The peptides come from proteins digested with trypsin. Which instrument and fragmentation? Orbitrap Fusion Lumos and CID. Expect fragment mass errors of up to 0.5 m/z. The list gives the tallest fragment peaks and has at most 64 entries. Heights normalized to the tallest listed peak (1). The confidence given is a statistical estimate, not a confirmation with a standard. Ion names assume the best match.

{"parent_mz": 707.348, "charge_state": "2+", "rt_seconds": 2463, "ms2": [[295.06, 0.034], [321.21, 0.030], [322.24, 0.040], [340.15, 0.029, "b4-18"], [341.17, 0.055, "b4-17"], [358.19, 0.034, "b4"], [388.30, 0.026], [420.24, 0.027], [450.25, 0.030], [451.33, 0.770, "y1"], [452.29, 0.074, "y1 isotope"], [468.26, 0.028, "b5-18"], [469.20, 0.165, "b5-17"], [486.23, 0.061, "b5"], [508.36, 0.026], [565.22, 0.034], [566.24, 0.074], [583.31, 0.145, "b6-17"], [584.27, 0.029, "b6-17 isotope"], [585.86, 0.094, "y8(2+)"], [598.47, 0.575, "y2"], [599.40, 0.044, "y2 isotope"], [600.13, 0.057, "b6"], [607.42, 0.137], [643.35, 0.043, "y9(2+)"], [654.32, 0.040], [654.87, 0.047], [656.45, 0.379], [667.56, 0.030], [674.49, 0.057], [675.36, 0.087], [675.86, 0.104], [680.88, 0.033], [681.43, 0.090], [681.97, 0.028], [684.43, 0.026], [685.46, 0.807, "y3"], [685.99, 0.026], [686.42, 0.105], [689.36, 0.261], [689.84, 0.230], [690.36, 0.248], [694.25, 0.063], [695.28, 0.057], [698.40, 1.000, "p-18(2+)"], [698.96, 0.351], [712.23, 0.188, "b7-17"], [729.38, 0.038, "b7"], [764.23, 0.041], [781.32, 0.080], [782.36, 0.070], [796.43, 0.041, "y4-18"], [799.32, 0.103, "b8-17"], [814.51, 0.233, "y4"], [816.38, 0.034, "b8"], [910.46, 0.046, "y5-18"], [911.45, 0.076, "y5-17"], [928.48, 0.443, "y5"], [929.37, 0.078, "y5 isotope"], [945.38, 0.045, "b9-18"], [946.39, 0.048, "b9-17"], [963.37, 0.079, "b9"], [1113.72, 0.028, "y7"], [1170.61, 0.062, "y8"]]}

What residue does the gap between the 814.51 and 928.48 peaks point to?
The gap comes to 113.97. The residue that fits is asparagine (N), residue mass 114.04.

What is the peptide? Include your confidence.
1. QDGGQNESFK[TMTpro] (firm, 99%)